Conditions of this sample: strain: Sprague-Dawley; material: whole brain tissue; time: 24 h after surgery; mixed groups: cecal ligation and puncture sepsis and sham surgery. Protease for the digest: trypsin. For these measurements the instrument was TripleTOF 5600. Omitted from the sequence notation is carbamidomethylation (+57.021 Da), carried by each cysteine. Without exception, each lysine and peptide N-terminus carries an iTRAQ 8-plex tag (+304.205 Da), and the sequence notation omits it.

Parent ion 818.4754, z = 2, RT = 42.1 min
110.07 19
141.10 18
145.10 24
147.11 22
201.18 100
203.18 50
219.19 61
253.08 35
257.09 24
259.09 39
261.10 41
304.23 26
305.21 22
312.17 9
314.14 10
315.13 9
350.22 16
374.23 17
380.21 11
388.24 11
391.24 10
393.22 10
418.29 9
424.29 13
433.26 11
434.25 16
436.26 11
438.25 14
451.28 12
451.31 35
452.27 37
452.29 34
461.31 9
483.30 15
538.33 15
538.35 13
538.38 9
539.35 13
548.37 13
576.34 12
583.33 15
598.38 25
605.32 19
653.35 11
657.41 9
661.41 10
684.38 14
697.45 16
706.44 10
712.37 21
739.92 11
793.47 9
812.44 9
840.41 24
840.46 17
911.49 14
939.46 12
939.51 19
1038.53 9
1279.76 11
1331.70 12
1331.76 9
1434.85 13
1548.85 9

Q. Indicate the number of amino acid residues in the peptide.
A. The peptide is 8 residues long.

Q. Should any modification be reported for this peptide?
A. No modification to report.

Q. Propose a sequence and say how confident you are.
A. FMEQVVFK
Estimated probability: 99%

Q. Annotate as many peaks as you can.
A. 451.31 (y1+), 598.38 (y2+), 840.41 (b4+), 305.21 (intact tag), 712.37 (b3+), 697.45 (y3+), 1038.53 (b6+)